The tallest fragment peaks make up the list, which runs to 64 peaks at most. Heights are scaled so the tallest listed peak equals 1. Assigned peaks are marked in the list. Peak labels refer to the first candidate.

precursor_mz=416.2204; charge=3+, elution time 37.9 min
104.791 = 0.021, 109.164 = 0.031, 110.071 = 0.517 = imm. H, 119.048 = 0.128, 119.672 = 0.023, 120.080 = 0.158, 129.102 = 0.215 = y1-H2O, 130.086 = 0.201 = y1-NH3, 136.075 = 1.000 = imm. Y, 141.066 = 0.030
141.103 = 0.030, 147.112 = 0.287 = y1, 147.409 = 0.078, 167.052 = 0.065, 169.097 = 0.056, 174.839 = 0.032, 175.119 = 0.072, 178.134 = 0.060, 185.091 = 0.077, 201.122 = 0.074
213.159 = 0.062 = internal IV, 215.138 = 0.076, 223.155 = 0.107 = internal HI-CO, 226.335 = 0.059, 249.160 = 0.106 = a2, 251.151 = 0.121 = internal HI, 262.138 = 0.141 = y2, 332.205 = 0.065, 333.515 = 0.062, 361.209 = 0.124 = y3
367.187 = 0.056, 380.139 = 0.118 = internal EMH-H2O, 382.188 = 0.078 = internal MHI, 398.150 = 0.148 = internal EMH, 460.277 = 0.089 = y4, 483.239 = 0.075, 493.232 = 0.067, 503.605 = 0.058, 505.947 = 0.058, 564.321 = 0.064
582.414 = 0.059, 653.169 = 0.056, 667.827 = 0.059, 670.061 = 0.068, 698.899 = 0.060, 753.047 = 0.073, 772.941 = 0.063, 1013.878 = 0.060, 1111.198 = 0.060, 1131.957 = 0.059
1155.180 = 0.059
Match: YIEMHIVVDK
How sure: 90%
Mods: none | Molecular formula: C57H91N13O16S | Calculated monoisotopic mass: 1245.6427 Da | Explained intensity: 60% | Measured neutral mass: 1245.639 Da | Order not fixed by the main ion series: Y1-I6

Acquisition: Sample conditions: run type: standard. Fragmentation: HCD. Source: synthetic peptides.